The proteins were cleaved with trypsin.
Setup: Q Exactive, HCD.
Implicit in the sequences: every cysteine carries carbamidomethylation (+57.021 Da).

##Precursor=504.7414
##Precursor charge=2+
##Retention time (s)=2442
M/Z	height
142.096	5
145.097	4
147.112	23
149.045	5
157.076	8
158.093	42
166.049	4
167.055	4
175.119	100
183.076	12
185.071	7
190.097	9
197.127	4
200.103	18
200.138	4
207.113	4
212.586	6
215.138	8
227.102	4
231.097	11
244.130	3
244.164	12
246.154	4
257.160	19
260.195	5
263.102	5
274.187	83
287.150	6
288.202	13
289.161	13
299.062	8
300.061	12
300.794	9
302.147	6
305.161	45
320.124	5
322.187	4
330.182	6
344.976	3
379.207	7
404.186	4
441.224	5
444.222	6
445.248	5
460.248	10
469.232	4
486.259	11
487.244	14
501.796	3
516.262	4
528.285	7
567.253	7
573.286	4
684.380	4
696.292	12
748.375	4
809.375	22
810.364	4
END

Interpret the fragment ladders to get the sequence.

Since the precursor at m/z 504.7414 has charge 2+, its neutral mass is 1007.468 Da.

y series read C-terminus first; origin at water plus a proton (19.018):
y1 175.119: +156.101 = R
y? 289.161: +114.042 = possibly N, or G + G
y? 404.186: +115.025 = D
y? 567.253: +163.067 = Y
y? 696.292: +129.039 = E
y? 809.375: +113.083 = L/I
Step from the final y ion to the whole peptide (MH+): 199.10 = maybe A + Q; order not shown

Putting the steps together: [199.10]LEYD[114.042]R. This is not a full sequence. Any L could be I.

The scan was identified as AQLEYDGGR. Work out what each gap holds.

The gap of 199.10 is AQ, calculated 199.096.
The gap of 114.042 is GG, calculated 114.043.
Whole peptide: calculated 1007.467 Da, measured 1007.468.

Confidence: 0.99
Explained peaks: y1-NH3 at 158.093, y1 at 175.119, b2-NH3 at 183.076, b2 at 200.103, y3 at 289.161, y4 at 404.186, y5 at 567.253, y6 at 696.292, y7 at 809.375